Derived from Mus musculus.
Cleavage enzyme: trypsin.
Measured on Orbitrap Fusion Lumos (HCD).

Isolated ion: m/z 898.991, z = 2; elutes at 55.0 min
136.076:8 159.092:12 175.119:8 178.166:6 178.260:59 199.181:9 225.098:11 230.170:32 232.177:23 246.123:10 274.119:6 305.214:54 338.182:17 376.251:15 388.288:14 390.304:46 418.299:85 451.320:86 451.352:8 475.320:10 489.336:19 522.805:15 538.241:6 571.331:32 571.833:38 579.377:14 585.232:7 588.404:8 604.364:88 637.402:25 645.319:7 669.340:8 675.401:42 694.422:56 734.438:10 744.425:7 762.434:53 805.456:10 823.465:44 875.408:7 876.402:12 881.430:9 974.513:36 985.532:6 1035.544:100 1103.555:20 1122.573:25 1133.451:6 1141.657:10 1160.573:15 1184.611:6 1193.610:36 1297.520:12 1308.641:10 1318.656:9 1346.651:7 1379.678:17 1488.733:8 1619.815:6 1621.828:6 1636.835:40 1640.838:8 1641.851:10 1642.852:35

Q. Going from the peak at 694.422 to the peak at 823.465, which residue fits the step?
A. Spacing 129.043 -> glutamate (E), residue mass 129.043.

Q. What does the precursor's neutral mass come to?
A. In daltons, 1795.967, from (m/z − 1.00728) × 2.

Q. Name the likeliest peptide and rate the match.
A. (tmtpro)-IADASPDEGWK(tmtpro)
Probability: 99%
Close rivals: none close

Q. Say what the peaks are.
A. [(451.320, "y1"), (637.402, "y2"), (694.422, "y3"), (823.465, "y4"), (1035.544, "y6"), (1122.573, "y7"), (1193.610, "y8"), (1308.641, "y9"), (1379.678, "y10"), (418.299, "b1"), (489.336, "b2"), (604.364, "b3"), (675.401, "b4"), (762.434, "b5"), (974.513, "b7"), (1103.555, "b8"), (1160.573, "b9"), (1346.651, "b10"), (805.456, "y4-H2O"), (744.425, "b5-H2O"), (390.304, "a1"), (734.438, "a5"), (1318.656, "a10"), (585.232, "PDEGW internal"), (159.092, "imm. W"), (305.214, "whole tag")]

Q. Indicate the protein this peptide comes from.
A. Titin (Ttn, A2ASS6), residues 20328 to 20338.

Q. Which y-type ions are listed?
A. y1, y2, y3, y4, y6, y7, y8, y9 and y10.

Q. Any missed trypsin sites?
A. Count: 0.